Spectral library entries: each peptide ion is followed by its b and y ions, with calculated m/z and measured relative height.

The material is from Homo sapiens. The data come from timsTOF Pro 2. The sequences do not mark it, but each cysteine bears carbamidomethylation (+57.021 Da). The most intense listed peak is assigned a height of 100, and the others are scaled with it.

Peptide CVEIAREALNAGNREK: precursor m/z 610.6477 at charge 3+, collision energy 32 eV
• 1042.535 → 22.22 = b9;
• 929.451 → 31.32 = b8;
• 901.485 → 40.92 = y8;
• 858.414 → 32.84 = b7;
• 835.453 → 50.00 = y15++;
• 788.401 → 44.43 = y7;
• 785.918 → 90.92 = y14++;
• 777.894 → 100.00 = b14++;
• 721.397 → 38.89 = y13++;
• 699.843 → 37.89 = b13++;
• 674.358 → 73.73 = y6;
• 664.855 → 74.22 = y12++;
• 629.337 → 76.76 = y11++;
• 603.321 → 40.41 = y5;
• 578.793 → 51.03 = b10++;
• 465.229 → 53.03 = b8++;
• 389.149 → 46.97 = b3;
• 302.164 → 63.62 = y5++;
• 260.106 → 38.89 = b2

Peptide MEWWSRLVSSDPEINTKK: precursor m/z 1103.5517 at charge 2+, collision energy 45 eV
• 1377.626 → 72.90 = b11;
• 1088.535 → 9.38 = b8;
• 876.382 → 92.72 = b6;
• 829.478 → 100.00 = y7;
• 603.382 → 43.75 = y5

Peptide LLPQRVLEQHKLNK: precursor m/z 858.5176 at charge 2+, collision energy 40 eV
• 1077.641 → 46.73 = b9;
• 949.583 → 59.81 = b8;
• 767.452 → 100.00 = y6;
• 639.394 → 28.03 = y5;
• 502.335 → 80.37 = y4;
• 374.240 → 33.64 = y3

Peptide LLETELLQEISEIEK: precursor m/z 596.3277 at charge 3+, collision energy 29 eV
• 1069.578 → 40.17 = b9;
• 975.499 → 71.21 = y8;
• 847.441 → 75.01 = y7;
• 837.446 → 78.04 = y14++;
• 812.476 → 50.00 = b7;
• 780.904 → 66.67 = y13++;
• 718.398 → 89.41 = y6;
• 716.383 → 47.73 = y12++;
• 699.392 → 68.18 = b6;
• 605.314 → 59.10 = y5;
• 586.308 → 42.44 = b5;
• 389.239 → 93.95 = y3;
• 356.218 → 65.15 = b3;
• 276.155 → 100.00 = y2

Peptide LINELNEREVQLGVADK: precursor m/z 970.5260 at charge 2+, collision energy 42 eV
• 1111.574 → 88.67 = b9;
• 829.478 → 49.49 = y8;
• 730.409 → 91.75 = y7;
• 602.351 → 100.00 = y6;
• 489.267 → 97.95 = y5;
• 341.218 → 59.81 = b3

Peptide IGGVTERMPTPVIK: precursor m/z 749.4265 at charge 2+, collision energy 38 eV
• 1351.740 → 67.29 = b13;
• 1238.656 → 80.37 = b12;
• 1171.650 → 50.49 = y10;
• 1070.603 → 35.52 = y9;
• 1042.535 → 44.85 = b10;
• 941.487 → 23.36 = b9;
• 844.435 → 100.00 = b8;
• 713.394 → 29.91 = b7;
• 654.419 → 48.61 = y6;
• 557.366 → 62.60 = y5;
• 456.318 → 56.05 = y4;
• 428.250 → 68.21 = b5;
• 260.197 → 77.59 = y2